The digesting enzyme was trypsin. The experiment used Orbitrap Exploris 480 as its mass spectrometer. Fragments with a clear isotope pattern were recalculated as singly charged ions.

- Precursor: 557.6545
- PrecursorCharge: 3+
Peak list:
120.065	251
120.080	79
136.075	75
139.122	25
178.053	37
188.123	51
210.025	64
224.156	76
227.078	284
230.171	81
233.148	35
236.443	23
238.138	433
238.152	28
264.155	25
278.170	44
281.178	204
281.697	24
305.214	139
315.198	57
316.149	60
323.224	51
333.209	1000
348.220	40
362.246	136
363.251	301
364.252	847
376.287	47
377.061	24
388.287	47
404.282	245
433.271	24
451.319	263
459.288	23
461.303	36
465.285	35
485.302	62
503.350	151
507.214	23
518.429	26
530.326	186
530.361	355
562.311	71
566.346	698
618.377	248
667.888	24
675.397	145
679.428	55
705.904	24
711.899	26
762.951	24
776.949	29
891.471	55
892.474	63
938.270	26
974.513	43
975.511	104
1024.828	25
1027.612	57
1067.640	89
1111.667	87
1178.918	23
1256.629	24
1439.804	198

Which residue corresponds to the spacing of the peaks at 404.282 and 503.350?
Here the gap is 99.068, a match for valine (V) with its residue mass of 99.068.

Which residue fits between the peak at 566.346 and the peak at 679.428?
The gap comes to 113.082. The residue that fits is leucine or isoleucine (L/I), residue mass 113.084.

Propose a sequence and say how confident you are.
(tmtpro)-VVDGTDTIDK(tmtpro) (99%)

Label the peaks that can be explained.
ion	m/z
whole tag	305.21
a1	376.29
b1	404.28
y1	451.32
b2	503.35
y2	566.35
b3	618.38
b4	675.40
y3	679.43
b6	891.47
b7-H2O	974.51

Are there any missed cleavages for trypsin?
Count: 0.